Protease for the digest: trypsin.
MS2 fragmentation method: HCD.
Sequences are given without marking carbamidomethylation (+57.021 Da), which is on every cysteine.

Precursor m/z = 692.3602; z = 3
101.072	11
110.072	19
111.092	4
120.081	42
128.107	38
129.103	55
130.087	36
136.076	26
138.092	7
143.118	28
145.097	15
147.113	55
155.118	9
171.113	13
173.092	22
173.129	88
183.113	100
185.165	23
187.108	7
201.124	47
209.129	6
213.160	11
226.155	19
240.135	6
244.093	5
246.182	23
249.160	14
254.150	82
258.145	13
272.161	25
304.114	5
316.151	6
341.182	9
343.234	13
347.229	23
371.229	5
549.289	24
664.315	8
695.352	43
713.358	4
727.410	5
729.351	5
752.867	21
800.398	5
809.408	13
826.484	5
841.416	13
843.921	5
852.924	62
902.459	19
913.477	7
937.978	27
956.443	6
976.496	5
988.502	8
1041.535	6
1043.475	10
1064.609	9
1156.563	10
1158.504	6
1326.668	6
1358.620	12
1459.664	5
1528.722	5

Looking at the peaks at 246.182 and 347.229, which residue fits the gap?
Observed 101.047, residue mass 101.048, matched to threonine (T).

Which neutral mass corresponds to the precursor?
Evaluating 3 × (m/z − 1.00728) gives 2074.059 Da.

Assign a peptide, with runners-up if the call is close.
{"VTAVSIDGAERALQDSDTVK": "near certain, 99%"}

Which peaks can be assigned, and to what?
imm. Q: 101.072
y1-H2O: 129.103
y1-NH3: 130.087
internal-AV-CO: 143.118
internal-TA-CO: 145.097
y1: 147.113
internal-AV: 171.113
internal-TA: 173.092
a2: 173.129
b2-H2O: 183.113
internal-VS: 187.108
b2: 201.124
internal-AVS-H2O: 240.135
internal-QD: 244.093
y2: 246.182
b3-H2O: 254.150
internal-AVS: 258.145
b3: 272.161
internal-SDT: 304.114
internal-SID: 316.151
a4: 343.234
y3: 347.229
b4: 371.229
y5: 549.289
y6: 664.315
y13++: 695.352
y14++: 752.867
y15-H2O++: 800.398
y15++: 809.408
y16-H2O++: 843.921
y16++: 852.924
y17++: 902.459
y18++: 937.978
y9: 976.496
y19++: 988.502

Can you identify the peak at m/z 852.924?
m/z 852.924, ion y16++, the last 16 residues (SIDGAERALQDSDTVK), charge 2+.